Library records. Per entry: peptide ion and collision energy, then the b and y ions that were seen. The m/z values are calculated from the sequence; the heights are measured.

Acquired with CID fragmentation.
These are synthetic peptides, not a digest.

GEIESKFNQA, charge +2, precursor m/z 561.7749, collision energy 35
187.071:899 "b_2"
218.114:725 "y_2"
300.155:1901 "b_3"
304.164:7 "y_5++"
332.156:787 "y_3"
347.680:18 "y_6++"
412.201:70 "y_7++"
429.198:2861 "b_4"
453.222:347 "b_8++"
468.743:8896 "y_8++"
479.225:1744 "y_4"
516.230:1715 "b_5"
517.251:10000 "b_9++"
533.264:82 "y_9++"
607.320:1487 "y_5"
644.325:1929 "b_6"
694.352:5166 "y_6"
791.393:1295 "b_7"
823.394:5107 "y_7"
905.436:2020 "b_8"
936.479:1378 "y_8"
1033.495:46 "b_9"

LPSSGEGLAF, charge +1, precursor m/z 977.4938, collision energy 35
298.176:50 "b_3"
350.207:32 "y_3"
385.208:185 "b_4"
442.230:312 "b_5"
536.271:378 "y_5"
571.272:1830 "b_6"
593.293:586 "y_6"
628.294:4143 "b_7"
680.325:1195 "y_7"
741.378:5908 "b_8"
767.357:1215 "y_8"
812.415:10000 "b_9"
864.410:2184 "y_9"

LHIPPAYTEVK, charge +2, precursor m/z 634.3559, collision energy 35
246.181:130 "y_2"
251.150:2590 "b_2"
315.192:37 "b_6++"
320.171:10 "y_5++"
364.234:5376 "b_3"
375.224:87 "y_3"
404.216:25 "y_7++"
447.248:61 "b_8++"
452.742:75 "y_8++"
461.287:86 "b_4"
476.271:79 "y_4"
509.284:79 "y_9++"
558.340:66 "b_5"
561.303:94 "b_10++"
577.814:362 "y_10++"
629.377:21 "b_6"
639.335:14 "y_5"
710.372:51 "y_6"
792.440:54 "b_7"
807.425:270 "y_7"
893.488:77 "b_8"
904.477:10000 "y_8"
1017.562:2422 "y_9"
1022.531:213 "b_9"
1121.599:201 "b_10"
1154.620:16 "y_10"

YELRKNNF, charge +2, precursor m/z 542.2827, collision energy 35
166.086:231 "y_1"
280.129:678 "y_2"
293.113:3108 "b_2"
345.700:218 "b_5++"
394.172:992 "y_3"
396.230:10000 "y_6++"
402.722:1232 "b_6++"
406.197:263 "b_3"
459.743:7798 "b_7++"
460.751:2300 "y_7++"
522.267:850 "y_4"
562.298:1183 "b_4"
678.368:1048 "y_5"
690.393:2505 "b_5"
791.452:3801 "y_6"
804.436:1770 "b_6"
918.479:183 "b_7"
920.495:396 "y_7"

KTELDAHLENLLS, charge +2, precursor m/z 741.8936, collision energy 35
219.134:13 "y_2"
230.150:16 "b_2"
332.218:11 "y_3"
359.193:38 "b_3"
398.203:16 "b_7++"
413.227:2 "y_7++"
446.261:32 "y_4"
472.277:59 "b_4"
506.259:5 "y_9++"
519.267:66 "b_9++"
562.801:2 "y_10++"
575.304:96 "y_5"
576.288:734 "b_10++"
587.304:306 "b_5"
632.830:4844 "b_11++"
658.341:230 "b_6"
677.846:39 "y_12++"
689.372:10000 "b_12++"
795.400:334 "b_7"
825.446:204 "y_7"
896.484:255 "y_8"
908.484:365 "b_8"
1011.511:104 "y_9"
1037.526:347 "b_9"
1124.595:60 "y_10"
1151.569:122 "b_10"
1253.637:68 "y_11"
1264.653:138 "b_11"
1354.685:191 "y_12"
1377.737:1 "b_12"

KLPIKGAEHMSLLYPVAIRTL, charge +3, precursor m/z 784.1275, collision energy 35
233.150:44 "y_2"
242.186:186 "b_2"
287.190:15 "y_5++"
290.713:5 "b_5++"
319.223:9 "b_6++"
339.239:307 "b_3"
385.250:516 "y_7++"
389.251:296 "y_3"
419.263:29 "b_8++"
452.323:441 "b_4"
466.782:469 "y_8++"
487.793:123 "b_9++"
502.335:476 "y_4"
523.324:209 "y_9++"
553.313:657 "b_10++"
573.372:709 "y_5"
580.418:497 "b_5"
596.829:381 "b_11++"
623.382:42 "y_11++"
637.440:105 "b_6"
653.371:3523 "b_12++"
672.440:564 "y_6"
708.477:281 "b_7"
709.913:7451 "b_13++"
757.432:392 "y_13++"
769.493:10000 "y_7"
791.445:1230 "b_14++"
837.519:186 "b_8"
839.971:455 "b_15++"
857.471:61 "y_15++"
885.982:606 "y_16++"
889.505:555 "b_16++"
925.024:769 "b_17++"
932.556:4485 "y_8"
950.030:151 "y_17++"
974.578:180 "b_9"
981.566:817 "b_18++"
1045.641:1786 "y_9"
1055.098:3838 "y_19++"
1059.616:275 "b_19++"
1105.619:94 "b_10"
1111.640:604 "y_20++"
1158.724:419 "y_10"
1192.651:22 "b_11"
1245.757:546 "y_11"
1305.735:46 "b_12"
1376.797:100 "y_12"
1418.819:244 "b_13"
1513.856:20 "y_13"
1581.882:232 "b_14"
1713.936:3 "y_15"
1770.957:16 "y_16"

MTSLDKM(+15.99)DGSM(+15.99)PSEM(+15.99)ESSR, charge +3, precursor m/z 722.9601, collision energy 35
233.095:302 "b_2"
262.151:76 "y_2"
313.134:46 "y_5++"
320.127:103 "b_3"
349.183:260 "y_3"
377.655:46 "y_6++"
412.188:93 "b_7++"
421.171:150 "y_7++"
433.212:163 "b_4"
469.698:6338 "y_8++"
469.702:6338 "b_8++"
478.226:307 "y_4"
498.212:121 "b_9++"
541.728:215 "b_10++"
543.216:1504 "y_9++"
548.238:422 "b_5"
586.732:323 "y_10++"
615.242:3655 "y_11++"
615.246:3655 "b_11++"
625.261:837 "y_5"
663.772:477 "b_12++"
672.756:430 "y_12++"
676.333:348 "b_6"
707.288:497 "b_13++"
746.273:165 "y_13++"
754.304:650 "y_6"
771.810:517 "b_14++"
810.321:911 "y_14++"
823.369:347 "b_7"
841.336:643 "y_7"
845.327:105 "b_15++"
867.834:1722 "y_15++"
924.376:974 "y_16++"
938.388:10000 "y_8"
938.396:10000 "b_8"
967.892:6226 "y_17++"
995.417:263 "b_9"
996.881:173 "b_18++"
1018.416:1646 "y_18++"
1082.449:709 "b_10"
1085.424:190 "y_9"
1172.456:58 "y_10"
1229.477:2410 "y_11"
1229.485:2410 "b_11"
1326.537:6 "b_12"
1344.504:16 "y_12"
1413.569:9 "b_13"

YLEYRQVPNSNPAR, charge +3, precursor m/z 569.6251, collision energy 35
175.119:72 "y_1"
246.156:52 "y_2"
277.155:1155 "b_2"
329.667:66 "y_6++"
343.209:468 "y_3"
363.184:166 "b_5++"
378.193:3887 "y_7++"
406.197:477 "b_3"
427.214:798 "b_6++"
427.728:798 "y_8++"
457.252:245 "y_4"
476.748:7305 "b_7++"
491.757:84 "y_9++"
525.274:649 "b_8++"
544.284:660 "y_5"
582.296:133 "b_9++"
625.812:121 "b_10++"
651.339:2251 "y_11++"
658.327:492 "y_6"
682.833:344 "b_11++"
715.860:10000 "y_12++"
725.362:59 "b_5"
731.360:46 "b_12++"
755.379:6353 "y_7"
766.878:78 "b_13++"
772.402:715 "y_13++"
853.420:397 "b_6"
854.448:284 "y_8"
952.489:2717 "b_7"
982.506:15 "y_9"
1250.616:6 "b_10"

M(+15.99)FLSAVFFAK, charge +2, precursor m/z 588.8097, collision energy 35
218.150:236 "y_2"
295.111:2698 "b_2"
306.181:10 "y_5++"
341.700:7 "y_6++"
365.218:703 "y_3"
385.216:45 "y_7++"
408.195:4700 "b_3"
441.758:63 "y_8++"
495.227:655 "b_4"
512.287:1963 "y_4"
515.292:21 "y_9++"
566.264:384 "b_5"
611.355:1309 "y_5"
665.333:682 "b_6"
682.392:2242 "y_6"
769.424:10000 "y_7"
812.401:366 "b_7"
882.508:6416 "y_8"
959.470:279 "b_8"
1029.577:461 "y_9"
1030.507:442 "b_9"

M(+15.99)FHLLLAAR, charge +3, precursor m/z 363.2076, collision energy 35
123.582:1 "y_2++"
159.100:650 "y_3++"
175.119:303 "y_1"
215.642:2382 "y_4++"
216.589:79 "b_3++"
246.156:2468 "y_2"
272.184:472 "y_5++"
273.131:360 "b_4++"
295.111:141 "b_2"
317.193:10000 "y_3"
328.726:370 "y_6++"
329.673:3337 "b_5++"
386.215:2466 "b_6++"
397.256:566 "y_7++"
421.733:774 "b_7++"
430.277:8955 "y_4"
432.170:956 "b_3"
457.252:90 "b_8++"
470.790:1121 "y_8++"
543.361:582 "y_5"
545.254:1337 "b_4"
656.445:52 "y_6"
658.338:2466 "b_5"
771.422:323 "b_6"
842.459:10 "b_7"

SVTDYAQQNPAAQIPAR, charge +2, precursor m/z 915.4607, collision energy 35
288.155:53 "b_3"
343.209:8906 "y_3"
403.182:112 "b_4"
412.243:8 "y_8++"
456.293:4392 "y_4"
469.264:13 "y_9++"
533.294:6 "y_10++"
566.246:468 "b_5"
584.352:2817 "y_5"
632.841:120 "y_12++"
637.283:743 "b_6"
655.389:2832 "y_6"
714.373:569 "y_13++"
726.426:434 "y_7"
765.341:855 "b_7"
771.887:196 "y_14++"
822.410:1025 "y_15++"
823.478:8203 "y_8"
871.945:154 "y_16++"
893.400:2534 "b_8"
937.521:6025 "y_9"
1007.443:3462 "b_9"
1065.580:2932 "y_10"
1104.496:166 "b_10"
1175.533:1022 "b_11"
1193.639:2791 "y_11"
1246.570:1726 "b_12"
1264.676:1851 "y_12"
1374.628:3279 "b_13"
1427.739:258 "y_13"
1487.713:10000 "b_14"
1542.766:81 "y_14"
1584.765:156 "b_15"
1643.814:20 "y_15"
1655.802:485 "b_16"

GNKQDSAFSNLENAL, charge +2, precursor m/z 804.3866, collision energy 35
300.167:427 "b_3"
317.182:746 "y_3"
351.164:51 "b_7++"
424.698:60 "b_8++"
428.225:1869 "b_4"
446.225:842 "y_4"
468.215:144 "b_9++"
525.236:486 "b_10++"
543.252:3086 "b_5"
559.309:1566 "y_5"
581.778:280 "b_11++"
630.284:2676 "b_6"
646.299:862 "b_12++"
673.352:2805 "y_6"
701.321:4470 "b_7"
703.321:3953 "b_13++"
718.854:673 "y_13++"
738.839:10000 "b_14++"
760.384:5659 "y_7"
848.390:8765 "b_8"
907.452:4639 "y_8"
935.422:3333 "b_9"
978.489:1813 "y_9"
1049.465:3074 "b_10"
1065.521:2365 "y_10"
1162.549:3901 "b_11"
1180.548:767 "y_11"
1291.591:4578 "b_12"
1308.607:788 "y_12"
1405.634:342 "b_13"
1436.702:50 "y_13"
1476.671:32 "b_14"